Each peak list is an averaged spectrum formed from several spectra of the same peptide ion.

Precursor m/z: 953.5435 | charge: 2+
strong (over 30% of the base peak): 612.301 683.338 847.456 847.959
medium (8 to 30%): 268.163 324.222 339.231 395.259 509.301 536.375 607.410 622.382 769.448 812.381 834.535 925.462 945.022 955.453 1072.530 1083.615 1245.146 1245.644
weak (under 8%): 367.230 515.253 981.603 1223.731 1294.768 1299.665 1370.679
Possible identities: {"LVPIIANLFLEAPPNER": "high, 99%"}
Modifications: none | Calculated mass: 1905.0724 Da | Order not fixed by the main ion series: L1-V2, P3-I5, N7-L8, P14-R17
Interpreted peaks:
mz,ion
515.253,y4
612.301,y5
683.338,y6
812.381,y7
925.462,y8
1072.530,y9
1299.665,y11
1370.679,y12
847.456,y15(2+)
536.375,b5
607.410,b6
834.535,b8
981.603,b9
1223.731,b11
1294.768,b12
945.022,precursor-NH3(2+)
324.222,internal-PII
395.259,internal-PIIA
509.301,internal-PIIAN
622.382,internal-PIIANL
847.959,y15(2+)+i

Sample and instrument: The biological material was derived from Zea mays. Which fragmentation method? CID.